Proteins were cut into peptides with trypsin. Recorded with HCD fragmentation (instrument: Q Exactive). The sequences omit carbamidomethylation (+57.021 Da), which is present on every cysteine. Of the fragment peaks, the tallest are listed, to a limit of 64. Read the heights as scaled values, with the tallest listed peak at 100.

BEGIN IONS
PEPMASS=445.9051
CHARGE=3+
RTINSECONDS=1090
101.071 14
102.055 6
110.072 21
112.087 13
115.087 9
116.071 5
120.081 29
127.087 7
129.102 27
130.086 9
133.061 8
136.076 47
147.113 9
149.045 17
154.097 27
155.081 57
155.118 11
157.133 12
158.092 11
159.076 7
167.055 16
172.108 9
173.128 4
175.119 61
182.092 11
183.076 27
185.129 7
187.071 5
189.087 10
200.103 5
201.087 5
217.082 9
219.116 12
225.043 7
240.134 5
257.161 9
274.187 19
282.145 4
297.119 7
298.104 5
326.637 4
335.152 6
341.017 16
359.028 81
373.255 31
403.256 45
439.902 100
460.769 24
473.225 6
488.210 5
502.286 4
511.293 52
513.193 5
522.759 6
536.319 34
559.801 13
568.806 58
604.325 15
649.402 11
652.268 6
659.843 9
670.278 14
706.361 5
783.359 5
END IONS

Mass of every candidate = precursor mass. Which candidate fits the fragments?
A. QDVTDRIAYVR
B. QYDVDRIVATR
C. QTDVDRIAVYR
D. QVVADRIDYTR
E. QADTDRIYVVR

Best fit: E
The b and y ions that match come to 3 for A, 2 for B, 2 for C, 2 for D and 11 for E.

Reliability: firm, 99%
Annotated peaks:
y1 175.119
y2 274.187
y3 373.255
y4 536.319
y5 649.402
y6++ 403.256
y7++ 460.769
y8++ 511.293
y9++ 568.806
y10++ 604.325
b2 200.103
y1-NH3 158.092
y2-NH3 257.161
y8-H2O++ 502.286
y9-H2O++ 559.801
b2-H2O 182.092
b2-NH3 183.076
b3-H2O 297.119
b3-NH3 298.104
b5-H2O 513.193
b6-NH3 670.278
b6-H2O++ 335.152
b7-NH3 783.359
b8-H2O++ 473.225
b9-H2O++ 522.759
a1 101.071
a2 172.108
parent-H2O+++ 439.902
int AD-CO 159.076
int AD 187.071
int DT-CO 189.087
int DT 217.082
int DTDR 488.210
immonium R-NH3 112.087
immonium Y 136.076